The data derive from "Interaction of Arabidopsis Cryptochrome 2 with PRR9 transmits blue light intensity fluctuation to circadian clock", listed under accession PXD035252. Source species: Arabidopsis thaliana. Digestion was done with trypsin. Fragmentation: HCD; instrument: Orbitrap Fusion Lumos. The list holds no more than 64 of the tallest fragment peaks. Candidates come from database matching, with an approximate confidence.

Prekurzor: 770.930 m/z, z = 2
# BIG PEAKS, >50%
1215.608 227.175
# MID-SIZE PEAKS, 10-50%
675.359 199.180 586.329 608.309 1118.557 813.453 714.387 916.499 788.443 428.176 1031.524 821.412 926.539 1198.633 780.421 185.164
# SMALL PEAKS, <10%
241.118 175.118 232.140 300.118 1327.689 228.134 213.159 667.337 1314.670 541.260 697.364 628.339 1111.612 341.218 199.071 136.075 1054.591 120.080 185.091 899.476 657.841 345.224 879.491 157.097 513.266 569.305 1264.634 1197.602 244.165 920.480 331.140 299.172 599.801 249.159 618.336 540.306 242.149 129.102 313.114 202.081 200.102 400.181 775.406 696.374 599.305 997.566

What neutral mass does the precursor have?
1539.845 Da. Working: subtract the proton mass 1.00728 from the m/z, then multiply by 2.

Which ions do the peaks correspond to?
mz,ion
175.118,y1 +R
232.140,y2 +G
345.224,y3 +L
618.336,y5 +C(cam)I
675.359,y6 +G
788.443,y7 +I
916.499,y8 +Q
1031.524,y9 +D
1118.557,y10 +S
1215.608,y11 +P
608.309,y11²⁺
1314.670,y12 +V
657.841,y12²⁺
714.387,y13²⁺ +L
227.175,b2 +LL
899.476,y8-NH3
1197.602,y11-H2O
599.305,y11-H2O²⁺
599.801,y11-NH3²⁺
199.180,a2
157.097,int PS-CO
185.091,int PS
185.164,int LV-CO
213.159,int LV
242.149,int QI
299.172,int QIG
300.118,int PSD
331.140,int IGC(cam)
428.176,int PSDQ
541.260,int PSDQI

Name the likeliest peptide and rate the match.
1. LLVPSDQIGC(cam)ILGR - 99%

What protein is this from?
Uncharacterized protein F8M21_160 (F8M21_160, Q9LXF5), residues 151 to 164; the same sequence is also encoded elsewhere (other genes: 2).

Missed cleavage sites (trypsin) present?
None.

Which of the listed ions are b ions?
b2.

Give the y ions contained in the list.
y1, y2, y3, y5, y6, y7, y8, y9, y10, y11, y12 and y13.